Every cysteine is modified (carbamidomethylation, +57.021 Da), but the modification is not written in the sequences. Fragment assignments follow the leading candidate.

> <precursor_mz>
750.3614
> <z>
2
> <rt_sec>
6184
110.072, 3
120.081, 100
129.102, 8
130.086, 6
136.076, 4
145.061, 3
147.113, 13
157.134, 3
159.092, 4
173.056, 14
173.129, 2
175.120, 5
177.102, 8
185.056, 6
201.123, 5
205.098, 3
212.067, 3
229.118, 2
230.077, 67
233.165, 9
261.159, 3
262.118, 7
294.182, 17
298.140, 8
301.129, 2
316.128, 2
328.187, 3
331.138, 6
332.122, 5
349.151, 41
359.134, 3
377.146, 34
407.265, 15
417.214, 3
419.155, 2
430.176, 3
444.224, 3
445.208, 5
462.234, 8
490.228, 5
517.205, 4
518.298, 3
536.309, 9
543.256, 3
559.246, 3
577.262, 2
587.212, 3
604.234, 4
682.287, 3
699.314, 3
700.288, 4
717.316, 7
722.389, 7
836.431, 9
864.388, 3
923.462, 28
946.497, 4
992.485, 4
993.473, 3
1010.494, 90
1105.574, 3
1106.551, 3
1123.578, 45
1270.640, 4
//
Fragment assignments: {"147.113": "y(1)", "294.182": "y(2)", "407.265": "y(3)", "536.309": "y(4)", "722.389": "y(5)", "836.431": "y(6)", "923.462": "y(7)", "462.234": "y(7)++", "1010.494": "y(8)", "1123.578": "y(9)", "1270.640": "y(10)", "173.056": "b(2)", "230.077": "b(3)", "377.146": "b(4)", "490.228": "b(5)", "577.262": "b(6)", "129.102": "y(1)-H2O", "130.086": "y(1)-NH3", "518.298": "y(4)-H2O", "992.485": "y(8)-H2O", "993.473": "y(8)-NH3", "1105.574": "y(9)-H2O", "1106.551": "y(9)-NH3", "212.067": "b(3)-H2O", "359.134": "b(4)-H2O", "559.246": "b(6)-H2O", "145.061": "a(2)", "349.151": "a(4)", "173.129": "internal-LS-CO", "177.102": "internal-GF-CO", "201.123": "internal-LS", "205.098": "internal-GF", "233.165": "internal-FL-CO", "261.159": "internal-FL", "262.118": "internal-GGF", "301.129": "internal-NW", "316.128": "internal-WE", "517.205": "internal-SNWE", "543.256": "internal-NWEL", "120.081": "Imm-F", "159.092": "Imm-W"}
Likeliest peptide: DGGFLSSNWELFK
Confidence: 0.99
PTMs: none
Elemental formula: C70H98N16O21
Calculated monoisotopic mass: 1498.7092 Da
Error: -0.7 ppm
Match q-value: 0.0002
Precursor neutral mass: 1498.708 Da

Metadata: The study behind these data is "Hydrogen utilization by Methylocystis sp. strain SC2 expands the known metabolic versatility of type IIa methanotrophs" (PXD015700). Sample organism: Methylocystis hydrogenophila. Experimental condition: strain: SC2; material: cells. Proteins were digested with trypsin. Measurements were performed with Q Exactive as the instrument.